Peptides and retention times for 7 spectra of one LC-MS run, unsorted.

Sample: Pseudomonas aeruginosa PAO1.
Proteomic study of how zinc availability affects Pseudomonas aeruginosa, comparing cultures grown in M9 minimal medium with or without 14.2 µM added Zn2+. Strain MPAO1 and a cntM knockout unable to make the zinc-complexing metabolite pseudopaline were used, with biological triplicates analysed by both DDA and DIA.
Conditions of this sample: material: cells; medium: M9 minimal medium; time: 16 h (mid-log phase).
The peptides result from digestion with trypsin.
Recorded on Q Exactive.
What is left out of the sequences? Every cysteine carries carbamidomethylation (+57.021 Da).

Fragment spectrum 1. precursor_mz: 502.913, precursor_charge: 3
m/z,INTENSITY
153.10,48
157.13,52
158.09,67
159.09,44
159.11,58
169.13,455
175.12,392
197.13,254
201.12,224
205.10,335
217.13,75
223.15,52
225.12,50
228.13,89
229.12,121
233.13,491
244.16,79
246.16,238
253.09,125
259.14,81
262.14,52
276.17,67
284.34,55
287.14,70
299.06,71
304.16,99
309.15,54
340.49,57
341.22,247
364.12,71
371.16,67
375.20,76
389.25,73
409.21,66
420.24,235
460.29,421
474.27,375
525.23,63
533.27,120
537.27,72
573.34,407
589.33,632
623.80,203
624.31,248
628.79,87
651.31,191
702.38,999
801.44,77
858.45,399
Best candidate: M[+15.9949]IYEDHLEAITR (prob. 0.99)
Annotation:
175.12 → y1
276.17 → y2
389.25 → y3
460.29 → y4
589.33 → y5
420.24 → y7++
623.80 → y10++
158.09 → y1-NH3
259.14 → y2-NH3
533.27 → y9-H2O++
197.13 → b2-CH4SO
233.13 → a2
RT (min): 90.3

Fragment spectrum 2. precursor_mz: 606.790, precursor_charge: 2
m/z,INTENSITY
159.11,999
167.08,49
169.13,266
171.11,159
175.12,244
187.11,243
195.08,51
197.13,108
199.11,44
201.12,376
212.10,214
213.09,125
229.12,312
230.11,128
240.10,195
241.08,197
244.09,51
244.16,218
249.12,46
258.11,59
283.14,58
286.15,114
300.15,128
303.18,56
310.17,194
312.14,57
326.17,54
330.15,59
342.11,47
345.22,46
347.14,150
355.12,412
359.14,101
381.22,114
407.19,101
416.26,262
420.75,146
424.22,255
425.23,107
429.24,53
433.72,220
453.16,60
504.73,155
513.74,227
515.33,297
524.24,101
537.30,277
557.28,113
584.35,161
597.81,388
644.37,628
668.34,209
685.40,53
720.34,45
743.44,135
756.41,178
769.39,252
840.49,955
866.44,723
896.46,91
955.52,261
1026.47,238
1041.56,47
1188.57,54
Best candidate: SVCPTMLNYK (prob. 0.99)
Annotation:
310.17 → y2
424.22 → y3
537.30 → y4
668.34 → y5
769.39 → y6
866.44 → y7
433.72 → y7++
1026.47 → y8
513.74 → y8++
187.11 → b2
347.14 → b3
407.19 → y3-NH3
504.73 → y8-H2O++
159.11 → a2
312.14 → PTM-H2O internal
330.15 → PTM internal
359.14 → CPT internal
557.28 → PTMLN internal
720.34 → PTMLNY internal
Probable co-eluting peptide: QEDPVEVLQR/2 at m/z 606.81, with y1 175.12, b2 258.11, y2 303.18, y3 416.26, y4 515.33, y5 644.37, y6 743.44, y7 840.49, y8 955.52
RT (min): 90.3

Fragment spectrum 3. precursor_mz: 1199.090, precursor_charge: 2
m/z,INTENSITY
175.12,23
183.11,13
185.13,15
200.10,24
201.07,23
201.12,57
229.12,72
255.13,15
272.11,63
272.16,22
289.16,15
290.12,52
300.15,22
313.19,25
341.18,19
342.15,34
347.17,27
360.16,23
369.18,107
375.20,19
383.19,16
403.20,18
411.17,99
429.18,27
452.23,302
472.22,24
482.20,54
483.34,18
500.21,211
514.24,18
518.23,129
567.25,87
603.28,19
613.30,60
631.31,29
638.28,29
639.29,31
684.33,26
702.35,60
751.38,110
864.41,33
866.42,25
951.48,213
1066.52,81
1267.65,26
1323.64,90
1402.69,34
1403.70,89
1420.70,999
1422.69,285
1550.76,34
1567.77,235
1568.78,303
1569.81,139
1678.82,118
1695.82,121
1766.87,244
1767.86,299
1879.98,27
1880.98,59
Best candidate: EVMSAIAQFPGTVDSILADYNR (prob. 0.99)
Annotation:
175.12 → y1
289.16 → y2
452.23 → y3
567.25 → y4
638.28 → y5
751.38 → y6
951.48 → y8
1066.52 → y9
1323.64 → y12
1420.70 → y13
1567.77 → y14
1695.82 → y15
1766.87 → y16
1879.98 → y17
229.12 → b2
360.16 → b3
518.23 → b5
631.31 → b6
702.35 → b7
1402.69 → y13-H2O
1403.70 → y13-NH3
1550.76 → y14-NH3
1678.82 → y15-NH3
342.15 → b3-H2O
429.18 → b4-H2O
500.21 → b5-H2O
613.30 → b6-H2O
684.33 → b7-H2O
201.12 → a2
185.13 → AI internal
200.10 → AQ internal
272.11 → MSA-H2O internal
272.16 → SAI internal
290.12 → MSA internal
300.15 → LAD internal
313.19 → IAQ internal
347.17 → AQF internal
403.20 → MSAI internal
1568.78 → y14 isotope
1767.86 → y16 isotope
1880.98 → y17 isotope
RT (min): 197.0

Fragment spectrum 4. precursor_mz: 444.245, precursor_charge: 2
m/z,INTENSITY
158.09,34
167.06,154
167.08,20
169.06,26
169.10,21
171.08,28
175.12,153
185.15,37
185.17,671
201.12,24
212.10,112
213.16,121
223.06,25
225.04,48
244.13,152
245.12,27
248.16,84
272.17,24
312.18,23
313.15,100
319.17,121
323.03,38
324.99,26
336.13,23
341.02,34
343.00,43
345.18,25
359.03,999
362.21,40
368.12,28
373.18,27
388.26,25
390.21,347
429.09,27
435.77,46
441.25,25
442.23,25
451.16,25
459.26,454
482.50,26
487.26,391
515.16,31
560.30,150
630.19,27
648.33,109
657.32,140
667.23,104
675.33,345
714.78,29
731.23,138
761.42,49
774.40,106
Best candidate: LVDTPNTK (prob. 0.99)
Annotation:
248.16 → y2
362.21 → y3
459.26 → y4
560.30 → y5
675.33 → y6
774.40 → y7
213.16 → b2
345.18 → y3-NH3
441.25 → y4-H2O
442.23 → y4-NH3
657.32 → y6-H2O
185.17 → a2
313.15 → TPN internal
RT (min): 23.9

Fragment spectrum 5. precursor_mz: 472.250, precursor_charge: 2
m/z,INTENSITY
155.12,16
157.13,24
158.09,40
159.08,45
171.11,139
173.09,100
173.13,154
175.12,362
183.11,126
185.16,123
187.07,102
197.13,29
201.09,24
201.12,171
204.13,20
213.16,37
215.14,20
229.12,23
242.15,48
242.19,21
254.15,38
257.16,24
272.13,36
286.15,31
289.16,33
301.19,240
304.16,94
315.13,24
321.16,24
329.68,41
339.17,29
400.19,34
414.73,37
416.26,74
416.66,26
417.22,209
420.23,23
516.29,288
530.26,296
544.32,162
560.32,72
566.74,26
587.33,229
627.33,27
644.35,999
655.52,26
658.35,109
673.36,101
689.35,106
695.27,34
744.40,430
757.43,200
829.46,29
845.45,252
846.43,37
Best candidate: ADLGAVQNR (prob. 0.99)
Annotation:
175.12 → y1
289.16 → y2
417.22 → y3
516.29 → y4
587.33 → y5
644.35 → y6
757.43 → y7
187.07 → b2
158.09 → y1-NH3
272.13 → y2-NH3
400.19 → y3-NH3
339.17 → b4-H2O
159.08 → a2
171.11 → LG internal
229.12 → DL internal
242.15 → LGA internal
Probable co-eluting peptide: VTAEQLQR/2 at m/z 472.76, with b2 201.12, y3 416.26, y4 544.32, y5 673.36, y6 744.40, y7 845.45
RT (min): 33.9

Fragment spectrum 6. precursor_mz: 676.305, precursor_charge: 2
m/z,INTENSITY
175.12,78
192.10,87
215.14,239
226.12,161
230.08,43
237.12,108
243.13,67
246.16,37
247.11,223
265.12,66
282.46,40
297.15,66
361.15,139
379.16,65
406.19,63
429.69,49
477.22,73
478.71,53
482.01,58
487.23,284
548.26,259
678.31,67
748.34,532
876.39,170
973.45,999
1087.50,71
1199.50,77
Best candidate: YTNPQAEAACAR (prob. 0.99)
Annotation:
175.12 → y1
246.16 → y2
406.19 → y3
477.22 → y4
548.26 → y5
748.34 → y7
876.39 → y8
973.45 → y9
487.23 → y9++
1087.50 → y10
265.12 → b2
379.16 → b3
429.69 → y8-H2O++
478.71 → y9-NH3++
247.11 → b2-H2O
361.15 → b3-H2O
237.12 → a2
226.12 → PQ internal
297.15 → PQA internal
RT (min): 43.4

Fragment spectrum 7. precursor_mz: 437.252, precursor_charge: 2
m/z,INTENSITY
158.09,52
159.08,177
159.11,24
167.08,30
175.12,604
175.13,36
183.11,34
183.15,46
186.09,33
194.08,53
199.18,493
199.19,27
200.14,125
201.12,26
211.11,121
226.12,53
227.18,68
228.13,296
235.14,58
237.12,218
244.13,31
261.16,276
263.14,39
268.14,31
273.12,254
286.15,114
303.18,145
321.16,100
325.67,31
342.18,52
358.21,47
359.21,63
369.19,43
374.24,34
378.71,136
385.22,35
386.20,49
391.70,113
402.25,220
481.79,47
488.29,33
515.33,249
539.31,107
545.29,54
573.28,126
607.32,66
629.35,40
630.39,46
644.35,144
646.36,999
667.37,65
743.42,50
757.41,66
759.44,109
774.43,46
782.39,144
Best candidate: VQMIVQR (prob. 0.99)
Annotation:
175.12 → y1
303.18 → y2
402.25 → y3
515.33 → y4
646.36 → y5
774.43 → y6
228.13 → b2
158.09 → y1-NH3
286.15 → y2-NH3
385.22 → y3-NH3
629.35 → y5-NH3
757.41 → y6-NH3
211.11 → b2-NH3
200.14 → a2
RT (min): 52.9